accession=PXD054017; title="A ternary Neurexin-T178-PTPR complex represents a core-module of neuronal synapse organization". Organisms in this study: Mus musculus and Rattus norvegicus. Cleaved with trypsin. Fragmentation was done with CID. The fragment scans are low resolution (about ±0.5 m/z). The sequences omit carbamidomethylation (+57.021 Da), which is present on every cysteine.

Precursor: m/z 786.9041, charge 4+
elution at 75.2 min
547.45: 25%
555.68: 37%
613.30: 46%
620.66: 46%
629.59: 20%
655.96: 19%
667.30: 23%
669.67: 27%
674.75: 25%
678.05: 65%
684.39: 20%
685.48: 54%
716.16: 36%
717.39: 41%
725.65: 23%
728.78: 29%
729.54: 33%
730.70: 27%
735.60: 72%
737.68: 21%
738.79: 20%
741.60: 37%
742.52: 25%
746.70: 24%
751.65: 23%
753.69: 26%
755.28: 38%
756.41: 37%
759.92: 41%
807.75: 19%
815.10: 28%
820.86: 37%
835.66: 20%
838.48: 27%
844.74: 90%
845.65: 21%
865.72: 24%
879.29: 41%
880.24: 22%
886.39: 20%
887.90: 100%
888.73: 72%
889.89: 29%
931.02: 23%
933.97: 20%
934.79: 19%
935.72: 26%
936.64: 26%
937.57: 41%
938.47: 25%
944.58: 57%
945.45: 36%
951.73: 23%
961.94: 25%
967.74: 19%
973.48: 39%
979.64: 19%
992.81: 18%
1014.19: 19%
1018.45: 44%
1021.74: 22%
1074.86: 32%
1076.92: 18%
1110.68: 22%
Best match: LLSQN(+0.98)QPSQIFLSMSDNFRPVQPLNNR (prob. 40%); else LLSQNQPSQ(+0.98)IFLSMSDNFRPVQPLNNR (prob. 20%); else LLSQNQ(+0.98)PSQIFLSMSDNFRPVQPLNNR (prob. 15%); else LLSQNQPSQIFLSMSDN(+0.98)FRPVQPLNNR (prob. 10%)
The fragments leave the site open.
Measured neutral mass: 3143.587 Da
Explained peaks for the first candidate:
ion	m/z
y15²⁺	887.90
y14²⁺	844.74
b6	685.48
y5	613.30
y17²⁺	1018.45
y8	937.57
y6	741.60
b13²⁺	729.54
y18²⁺	1074.86
b15²⁺	838.48
y8 13C	938.47
b10	1110.68
b9-H2O	979.64